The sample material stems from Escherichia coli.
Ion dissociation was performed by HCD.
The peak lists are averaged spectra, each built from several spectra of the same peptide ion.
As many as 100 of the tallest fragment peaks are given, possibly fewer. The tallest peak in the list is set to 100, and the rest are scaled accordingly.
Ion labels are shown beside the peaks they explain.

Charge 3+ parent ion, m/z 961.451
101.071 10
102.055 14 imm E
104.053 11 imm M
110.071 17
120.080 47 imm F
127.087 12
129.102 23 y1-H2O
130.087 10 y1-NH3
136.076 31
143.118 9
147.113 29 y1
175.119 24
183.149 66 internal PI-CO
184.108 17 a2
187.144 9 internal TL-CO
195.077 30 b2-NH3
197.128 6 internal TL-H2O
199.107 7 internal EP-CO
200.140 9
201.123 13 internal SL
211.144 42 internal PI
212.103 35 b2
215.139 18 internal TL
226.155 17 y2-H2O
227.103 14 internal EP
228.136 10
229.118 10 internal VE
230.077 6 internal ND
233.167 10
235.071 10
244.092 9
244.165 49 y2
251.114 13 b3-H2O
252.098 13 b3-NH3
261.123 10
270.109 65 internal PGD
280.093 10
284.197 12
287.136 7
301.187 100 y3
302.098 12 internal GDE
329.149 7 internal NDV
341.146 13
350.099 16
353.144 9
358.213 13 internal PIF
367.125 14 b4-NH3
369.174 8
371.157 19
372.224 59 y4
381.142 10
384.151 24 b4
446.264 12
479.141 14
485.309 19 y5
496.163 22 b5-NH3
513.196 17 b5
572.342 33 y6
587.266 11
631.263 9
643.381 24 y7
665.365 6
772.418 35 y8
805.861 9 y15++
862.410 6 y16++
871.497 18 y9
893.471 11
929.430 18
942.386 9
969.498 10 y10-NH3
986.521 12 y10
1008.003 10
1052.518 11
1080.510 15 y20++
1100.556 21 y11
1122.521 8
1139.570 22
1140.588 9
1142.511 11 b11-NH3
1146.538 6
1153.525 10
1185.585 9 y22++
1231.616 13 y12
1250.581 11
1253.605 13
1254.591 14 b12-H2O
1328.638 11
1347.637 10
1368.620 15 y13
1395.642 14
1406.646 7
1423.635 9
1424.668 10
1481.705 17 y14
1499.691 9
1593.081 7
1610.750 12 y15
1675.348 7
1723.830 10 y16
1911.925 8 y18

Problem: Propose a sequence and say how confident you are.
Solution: NPGDEPIFTSTLELDMNDVEASLAGPK + a sodium ion in place of a proton (+21.982 Da) (site open) [99%]

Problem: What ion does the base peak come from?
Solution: You are looking at y3 at m/z 301.187, which corresponds to the last 3 residues (GPK), charge 1+.